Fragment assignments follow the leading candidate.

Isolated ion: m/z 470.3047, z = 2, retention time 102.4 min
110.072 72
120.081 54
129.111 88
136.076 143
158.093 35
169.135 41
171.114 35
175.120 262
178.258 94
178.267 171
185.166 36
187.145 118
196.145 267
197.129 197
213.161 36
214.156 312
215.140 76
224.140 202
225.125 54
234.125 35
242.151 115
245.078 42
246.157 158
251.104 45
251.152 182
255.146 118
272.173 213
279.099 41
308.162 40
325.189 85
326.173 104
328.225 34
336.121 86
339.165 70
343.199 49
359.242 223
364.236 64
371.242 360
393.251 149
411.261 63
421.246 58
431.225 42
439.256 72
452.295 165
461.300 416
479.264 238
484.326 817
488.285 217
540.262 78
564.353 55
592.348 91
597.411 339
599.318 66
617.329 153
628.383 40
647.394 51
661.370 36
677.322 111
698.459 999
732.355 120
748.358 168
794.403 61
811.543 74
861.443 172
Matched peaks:
y1 175.120
y2 272.173
y3 371.242
y4 484.326
y5 597.411
y6 698.459
y7 811.543
b2 242.151
b3 343.199
y1-NH3 158.093
y2-NH3 255.146
b2-H2O 224.140
b2-NH3 225.125
b3-H2O 325.189
b3-NH3 326.173
b4-NH3 439.256
a2 214.156
prec-H2O^2 461.300
int(VP-CO) 169.135
int(IV-CO) 185.166
int(LT-CO) 187.145
int(VP) 197.129
int(IV) 213.161
int(LT) 215.140
int(LTI) 328.225
What it could be:
* QLTIIVPR (0.99)
Molecular formula: C43H78N12O11
Calculated mass: 938.5913 Da
Intensity explained: 56%
Source protein: 3-deoxy-D-manno-octulosonic acid transferase (kdtA, Q2KBY1)
Protein positions: 264-271
Organism: Rhizobium etli
Precursor neutral mass: 938.595 Da
Order taken from the database: none
Probable co-eluting peptide: LHLDISDEELAR (3+, m/z 470.91): y2 246.157, b2 251.152, y3 359.242, b3 364.236, b4 479.264, y4 488.285, b5 592.348, y5 617.329, y6 732.355, b7 794.403

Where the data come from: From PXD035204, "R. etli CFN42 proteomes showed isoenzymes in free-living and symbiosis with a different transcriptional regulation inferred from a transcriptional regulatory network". The sample derives from Rhizobium etli CFN 42. Recorded for this sample: strain: CFN42; material: bacteroids from root nodules; setting: symbiosis with Phaseolus vulgaris; time: 18 days post-inoculation. Digestion of the proteins employed trypsin. Mass spectrometer: LTQ. Fragmentation method: HCD.